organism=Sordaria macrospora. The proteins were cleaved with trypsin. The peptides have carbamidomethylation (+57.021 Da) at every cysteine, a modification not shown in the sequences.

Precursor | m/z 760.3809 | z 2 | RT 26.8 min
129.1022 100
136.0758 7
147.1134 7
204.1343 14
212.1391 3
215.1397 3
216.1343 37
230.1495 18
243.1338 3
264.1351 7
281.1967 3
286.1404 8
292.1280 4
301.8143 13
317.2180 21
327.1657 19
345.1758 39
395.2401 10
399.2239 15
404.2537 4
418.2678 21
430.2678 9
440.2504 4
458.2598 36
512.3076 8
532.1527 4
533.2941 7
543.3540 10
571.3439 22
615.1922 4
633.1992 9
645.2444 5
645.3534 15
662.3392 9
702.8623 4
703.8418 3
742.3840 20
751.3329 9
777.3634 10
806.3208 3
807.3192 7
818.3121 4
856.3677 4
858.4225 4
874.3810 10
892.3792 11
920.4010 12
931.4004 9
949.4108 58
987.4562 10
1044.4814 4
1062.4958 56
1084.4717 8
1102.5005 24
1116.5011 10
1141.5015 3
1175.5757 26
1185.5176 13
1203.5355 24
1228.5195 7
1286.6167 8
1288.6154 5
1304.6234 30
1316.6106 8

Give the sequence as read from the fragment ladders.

The precursor, m/z 760.3809 with charge state 2+, has neutral mass 1518.747 Da.

From a start of water plus a proton (19.018), the y ions read from the C-terminal end:
y(n) 317.2180: +298.2002 = residues not identified by this step
y(n) 418.2678: +101.0498 = T
y(n) 533.2941: +115.0263 = D
y(n) 662.3392: +129.0451 = E
y(n) 777.3634: +115.0242 = D
y(n) 892.3792: +115.0158 = D
y(n) 949.4108: +57.0316 = G
y(n) 1062.4958: +113.0850 = L/I
y(n) 1175.5757: +113.0799 = L/I
y(n) 1304.6234: +129.0477 = E
From the end of the y ladder to the whole peptide (MH+): 215.13 = tentatively K + S, order unknown

We read the b series from the N-terminus, starting from a proton (1.007):
b2 216.1343: +215.1270 = tentatively K + S, order unknown
b3 345.1758: +129.0415 = E
b4 458.2598: +113.0840 = L/I
b5 571.3439: +113.0841 = L/I
b(n) 858.4225: +287.0786 = residues not identified by this step
b(n) 987.4562: +129.0337 = E
b(n) 1102.5005: +115.0443 = D
b(n) 1203.5355: +101.0350 = T
Subtract the last b ion from the whole peptide (MH+, less water): 298.21 = residues not identified by this step

Together the steps give <215.1270>ELLGDDEDT<298.2002>, with each open stretch written as its mass. L stands for leucine or isoleucine, which have the same mass.

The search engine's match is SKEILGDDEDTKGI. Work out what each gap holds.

SK accounts for the 215.1270 gap (calc. 215.127).
KGI accounts for the 298.2002 gap (calc. 298.200).
Total: 1518.741 Da calculated, 1518.747 Da from the precursor.

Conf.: 99%
Explained peaks: 317.2180: y3; 418.2678: y4; 533.2941: y5; 662.3392: y6; 777.3634: y7; 892.3792: y8; 949.4108: y9; 1062.4958: y10; 1175.5757: y11; 1304.6234: y12; 216.1343: b2; 345.1758: b3; 458.2598: b4; 571.3439: b5; 858.4225: b8; 987.4562: b9; 1102.5005: b10; 1203.5355: b11; 874.3810: y8-H2O; 931.4004: y9-H2O; 1044.4814: y10-H2O; 1286.6167: y12-H2O; 327.1657: b3-H2O; 440.2504: b4-H2O; 1084.4717: b10-H2O; 1185.5176: b11-H2O; 430.2678: a4; 543.3540: a5; 212.1391: int TK-H2O; 215.1397: int EI-CO; 230.1495: int TK; 243.1338: int EI; 286.1404: int LGD; 399.2239: int ILGD